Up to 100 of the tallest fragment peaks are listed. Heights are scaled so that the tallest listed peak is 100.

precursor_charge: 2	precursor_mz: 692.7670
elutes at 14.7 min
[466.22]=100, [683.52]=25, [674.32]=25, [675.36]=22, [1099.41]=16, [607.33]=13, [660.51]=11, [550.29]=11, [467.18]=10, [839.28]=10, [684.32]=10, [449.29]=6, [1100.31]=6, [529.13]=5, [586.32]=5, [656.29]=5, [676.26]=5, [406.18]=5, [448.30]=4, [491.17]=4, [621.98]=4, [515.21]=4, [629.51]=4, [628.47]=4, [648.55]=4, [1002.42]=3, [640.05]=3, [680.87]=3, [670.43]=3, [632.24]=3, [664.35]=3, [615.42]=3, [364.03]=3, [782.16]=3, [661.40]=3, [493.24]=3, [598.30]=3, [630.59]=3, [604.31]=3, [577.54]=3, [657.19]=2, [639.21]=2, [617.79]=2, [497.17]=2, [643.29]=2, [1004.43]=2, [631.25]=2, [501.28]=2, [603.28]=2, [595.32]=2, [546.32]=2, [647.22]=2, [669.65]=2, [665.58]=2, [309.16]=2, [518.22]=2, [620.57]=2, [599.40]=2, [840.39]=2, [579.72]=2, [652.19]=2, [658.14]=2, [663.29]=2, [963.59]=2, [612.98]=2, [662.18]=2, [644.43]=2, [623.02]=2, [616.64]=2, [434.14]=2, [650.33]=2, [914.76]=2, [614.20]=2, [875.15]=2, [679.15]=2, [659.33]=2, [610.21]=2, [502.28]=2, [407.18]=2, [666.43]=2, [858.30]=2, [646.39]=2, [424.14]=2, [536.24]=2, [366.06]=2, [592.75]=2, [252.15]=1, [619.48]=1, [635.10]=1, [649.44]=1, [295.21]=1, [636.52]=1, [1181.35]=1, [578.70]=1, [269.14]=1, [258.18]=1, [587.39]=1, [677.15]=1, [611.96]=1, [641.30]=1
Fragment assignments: y3+ (364.03); y4+ (493.24); y6+ (782.16); y7+ (839.28); y8+ (1002.42); y9+ (1099.41); y9++ (550.29); y10++ (607.33); y11++ (664.35); b5+ (546.32); b6+ (603.28); y5-H2O+ (604.31); b5-NH3+ (529.13); b6-NH3+ (586.32); b9-NH3+ (1004.43); p-H2O++ (683.52); b6-NH3+ iso1 (587.39); y7+ iso1 (840.39); y9+ iso1 (1100.31)
Hits:
  GNNPYGC[Carbamidomethyl]EEC[Carbamidomethyl]GK	0.99
Mods: carbamidomethylation on C7 and carbamidomethylation on C10
Formula: C54H81N17O22S2
Precursor mass error: +0.8 ppm
Bonds covered: 8 of 11
Order not shown by the fragments: C7-E8, C10-K12

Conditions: Synthetic tryptic peptides representing human proteins were made in pools of about 1,000 peptides and measured by LC-MS/MS. Runs differ by peptide pool and by fragmentation method (HCD, CID, ETD, EThCD), to build a spectral library for deep-learning spectrum prediction. Recorded for this sample: run type: standard; material: synthetic tryptic peptide pool. The measurements used Orbitrap Fusion ETD as the mass spectrometer and CID for fragmentation. Fragment m/z values are accurate only to about 0.5. No biological sample was used; the peptides were synthesised.